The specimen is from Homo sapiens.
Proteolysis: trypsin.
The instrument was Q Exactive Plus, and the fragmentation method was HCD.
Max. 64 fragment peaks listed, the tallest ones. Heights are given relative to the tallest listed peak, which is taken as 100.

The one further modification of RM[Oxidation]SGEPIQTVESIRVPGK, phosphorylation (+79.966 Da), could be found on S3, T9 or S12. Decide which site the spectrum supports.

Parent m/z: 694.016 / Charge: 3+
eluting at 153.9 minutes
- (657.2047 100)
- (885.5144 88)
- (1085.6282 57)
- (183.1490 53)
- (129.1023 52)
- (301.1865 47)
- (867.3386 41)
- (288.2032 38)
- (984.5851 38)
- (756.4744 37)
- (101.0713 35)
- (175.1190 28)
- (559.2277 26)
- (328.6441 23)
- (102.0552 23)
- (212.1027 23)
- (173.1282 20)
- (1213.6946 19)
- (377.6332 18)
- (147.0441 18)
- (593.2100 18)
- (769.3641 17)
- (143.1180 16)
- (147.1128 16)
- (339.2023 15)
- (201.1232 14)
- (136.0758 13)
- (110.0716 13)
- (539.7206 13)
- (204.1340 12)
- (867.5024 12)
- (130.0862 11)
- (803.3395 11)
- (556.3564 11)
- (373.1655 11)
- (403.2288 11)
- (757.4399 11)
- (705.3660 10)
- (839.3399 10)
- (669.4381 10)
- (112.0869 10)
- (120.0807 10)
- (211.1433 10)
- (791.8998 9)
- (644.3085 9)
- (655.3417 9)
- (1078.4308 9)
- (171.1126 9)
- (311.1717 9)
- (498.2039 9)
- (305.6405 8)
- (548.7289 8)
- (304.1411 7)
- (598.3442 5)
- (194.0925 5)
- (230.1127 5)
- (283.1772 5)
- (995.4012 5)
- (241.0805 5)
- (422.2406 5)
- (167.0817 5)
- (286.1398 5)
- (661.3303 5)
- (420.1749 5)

S3 carries the modification: RM[Oxidation]S[Phospho]GEPIQTVESIRVPGK. The signal assigned to b5+ at 657.2047, b7+ at 867.3386 and y10+ at 1085.6282 is compatible with S3 and not with T9. The ion evidence from b5+ at 657.2047, y8+ at 885.5144 and y10+ at 1085.6282 matches a modified S3 and not a modification on S12.

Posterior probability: 99%
Assigned peaks:
147.1128	y1+
204.1340	y2+
301.1865	y3+
556.3564	y5+
669.4381	y6+
756.4744	y7+
885.5144	y8+
984.5851	y9+
1085.6282	y10+
1213.6946	y11+
304.1411	b2+
657.2047	b5+
377.6332	b6++
867.3386	b7+
995.4012	b8+
498.2039	b8++
548.7289	b9++
129.1023	y1-H2O+
130.0862	y1-NH3+
283.1772	y3-H2O+
867.5024	y8-H2O+
598.3442	y11-H2O++
373.1655	b3-H3PO4+
559.2277	b5-H3PO4+
593.2100	b5-CH4SO+
328.6441	b6-H3PO4++
769.3641	b7-H3PO4+
803.3395	b7-CH4SO+
1078.4308	b9-H2O+
539.7206	b9-H2O++
791.8998	b14-H3PO4++
173.1282	internal TV-CO
183.1490	internal PI-CO
201.1232	internal TV
211.1433	internal PI
212.1027	internal QT-H2O
230.1127	internal QT
339.2023	internal PIQ
101.0713	immonium Q
102.0552	immonium E
112.0869	immonium R-NH3